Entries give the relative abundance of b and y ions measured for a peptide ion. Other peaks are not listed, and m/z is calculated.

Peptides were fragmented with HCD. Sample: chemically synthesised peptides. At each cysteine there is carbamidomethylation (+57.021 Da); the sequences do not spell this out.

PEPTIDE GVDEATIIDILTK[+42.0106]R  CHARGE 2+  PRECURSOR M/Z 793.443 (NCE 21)
157.097 1 b2
175.119 6 y1
272.124 4 b3
345.224 10 y2
401.167 6 b4
446.272 35 y3
472.204 15 b5
559.356 24 y4
573.251 17 b6
657.885 3 y11²⁺
672.440 10 y5
686.336 29 b7
706.388 3 b13²⁺
715.398 4 y12²⁺
787.467 51 y6
799.420 18 b8
900.551 100 y7
914.447 6 b9
1013.635 32 y8
1027.531 13 b10
1114.683 40 y9
1140.615 12 b11
1185.720 13 y10
1241.662 3 b12
1314.763 2 y11
1411.768 2 b13
1429.790 2 y12

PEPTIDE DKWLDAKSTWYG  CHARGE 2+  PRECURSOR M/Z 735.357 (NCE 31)
239.103 72 y2
244.129 100 b2
425.182 11 y3
430.208 95 b3
523.269 2 b9²⁺
543.293 46 b4
613.796 2 y10²⁺
658.320 25 b5
677.843 7 y11²⁺
697.841 5 b11²⁺
729.357 21 b6
741.357 22 y6
812.394 35 y7
857.452 12 b7
927.421 52 y8
944.484 6 b8
1040.505 48 y9
1045.531 15 b9
1226.584 36 y10
1231.611 22 b10

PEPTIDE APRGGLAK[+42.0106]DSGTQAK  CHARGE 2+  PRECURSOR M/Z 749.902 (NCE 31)
147.113 23 y1
218.150 42 y2
325.198 8 b3
346.208 8 y3
526.778 7 b11²⁺
552.325 9 b6
577.302 9 b12²⁺
591.310 58 y6
623.362 11 b7
641.331 7 b13²⁺
665.857 9 y13²⁺
676.849 32 b14²⁺
714.384 8 y14²⁺
793.468 31 b8
908.495 100 b9
995.527 10 b10
1052.548 22 b11
1153.596 27 b12
1174.606 9 y12
1281.655 34 b13
1352.692 33 b14

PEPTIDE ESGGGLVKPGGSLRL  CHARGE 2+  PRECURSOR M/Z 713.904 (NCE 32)
217.082 2 b2
288.203 1 y2
350.211 2 y7²⁺
388.146 5 b5
414.259 6 y8²⁺
463.793 1 y9²⁺
501.230 14 b6
520.335 2 y10²⁺
548.846 2 y11²⁺
577.356 2 y12²⁺
600.299 7 b7
602.362 4 y6
605.867 8 y13²⁺
648.357 8 b14²⁺
649.383 8 y14²⁺
699.415 100 y7
728.394 1 b8
827.510 34 y8
926.578 20 y9
1039.662 2 y10
1096.684 1 y11
1153.705 1 y12
1210.727 2 y13

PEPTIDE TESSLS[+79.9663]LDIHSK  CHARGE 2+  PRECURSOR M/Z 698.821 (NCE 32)
147.113 22 y1
231.098 100 b2
234.145 24 y2
318.130 13 b3
371.204 51 y3
484.288 28 y4
583.776 11 y10²⁺
599.315 53 y5
712.399 12 y6
879.397 31 y7
1166.545 20 y10

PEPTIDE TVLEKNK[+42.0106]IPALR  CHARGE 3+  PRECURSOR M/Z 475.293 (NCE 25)
175.119 2 y1
201.123 21 b2
228.650 7 y4²⁺
314.207 2 b3
359.240 1 y3
428.250 10 b7²⁺
456.293 58 y4
484.792 2 b8²⁺
491.314 10 y8²⁺
555.835 9 y9²⁺
569.377 3 y5
612.377 100 y10²⁺
661.911 4 y11²⁺
739.482 1 y6
853.525 4 y7
855.493 9 b7
968.578 2 b8

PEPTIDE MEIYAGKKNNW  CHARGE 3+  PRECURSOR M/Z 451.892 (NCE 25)
205.097 4 y1
261.090 20 b2
373.701 1 y6²⁺
374.174 2 b3
409.219 6 y7²⁺
490.751 26 y8²⁺
547.293 74 y9²⁺
561.278 3 y4
575.290 1 b10²⁺
611.814 100 y10²⁺
689.373 1 y5
746.394 7 y6
817.432 11 y7
980.495 6 y8

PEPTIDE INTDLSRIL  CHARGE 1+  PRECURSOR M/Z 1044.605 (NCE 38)
228.134 50 b2
245.186 8 y2
329.182 13 b3
401.287 9 y3
444.209 60 b4
488.319 37 y4
557.293 7 b5
601.403 100 y5
716.430 7 y6
800.426 43 b7
817.478 7 y7
931.521 63 y8

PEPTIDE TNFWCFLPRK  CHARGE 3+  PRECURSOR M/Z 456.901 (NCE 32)
147.113 3 y1
200.637 5 y3²⁺
216.098 30 b2
257.179 2 y4²⁺
303.214 4 y2
363.166 6 b3
400.267 99 y3
410.729 29 y6²⁺
503.768 17 y7²⁺
513.351 39 y4
549.246 1 b4
577.302 8 y8²⁺
634.324 3 y9²⁺
660.419 68 y5
709.276 3 b5
820.450 100 y6
856.345 1 b6
1006.529 18 y7

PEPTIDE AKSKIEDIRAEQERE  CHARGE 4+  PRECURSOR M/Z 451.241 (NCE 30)
148.060 1 y1
200.139 9 b2
264.679 2 b5²⁺
287.171 1 b3
304.162 3 y2
386.714 4 b7²⁺
415.266 3 b4
433.204 3 y3
457.253 1 b12³⁺
459.225 4 y7²⁺
505.930 8 y12³⁺
515.767 100 y8²⁺
534.941 52 y13³⁺
556.825 1 b10²⁺
561.263 5 y4
573.281 43 y9²⁺
577.639 25 y14³⁺
637.802 52 y10²⁺
685.375 6 b12²⁺
694.344 71 y11²⁺
758.392 5 y12²⁺
761.342 2 y6
801.908 15 y13²⁺

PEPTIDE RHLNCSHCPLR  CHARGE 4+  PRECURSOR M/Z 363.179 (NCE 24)
147.587 11 b2²⁺
175.119 19 y1
193.132 10 y3²⁺
204.129 4 b3²⁺
261.151 10 b4²⁺
273.147 14 y4²⁺
288.203 8 y2
294.167 43 b2
302.477 13 b7³⁺
341.166 5 b5²⁺
341.676 7 y5²⁺
355.820 11 b8³⁺
384.682 2 b6²⁺
385.192 7 y6²⁺
385.256 100 y3
386.183 3 y9³⁺
407.251 6 b3
453.212 16 b7²⁺
465.208 15 y7²⁺
521.294 4 b4
522.229 24 y8²⁺
533.227 2 b8²⁺
545.286 40 y4
578.771 5 y9²⁺
681.325 3 b5
682.345 5 y5
768.357 14 b6
769.377 10 y6

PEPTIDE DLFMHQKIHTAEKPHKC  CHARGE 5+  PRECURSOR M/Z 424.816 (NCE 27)
179.048 24 y1
229.118 19 b2
271.131 26 y4²⁺
307.143 13 y2
324.164 3 y8³⁺
335.179 6 y5²⁺
369.850 12 y9³⁺
376.187 2 b3
384.199 2 b9³⁺
407.545 4 y10³⁺
435.219 13 y7²⁺
444.202 9 y3
450.243 4 y11³⁺
485.742 26 y8²⁺
492.930 9 y12³⁺
527.273 5 b13³⁺
538.616 100 y13³⁺
541.255 22 y4
554.272 16 y9²⁺
582.296 21 y14³⁺
610.814 2 y10²⁺
631.319 5 y15³⁺
669.350 3 y5
674.861 4 y11²⁺
738.891 4 y12²⁺
798.393 4 y6
807.420 2 y13²⁺
869.430 3 y7
970.477 3 y8

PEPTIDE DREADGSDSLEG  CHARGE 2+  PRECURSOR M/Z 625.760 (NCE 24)
205.082 40 y2
272.135 2 b2
318.166 9 y3
366.151 2 b7²⁺
401.178 2 b3
405.198 2 y4
423.665 6 b8²⁺
467.181 39 b9²⁺
472.215 8 b4
520.225 1 y5
523.723 22 b10²⁺
587.242 11 b5
588.244 46 b11²⁺
644.263 5 b6
731.295 9 b7
846.322 21 b8
933.354 65 b9
1046.438 100 b10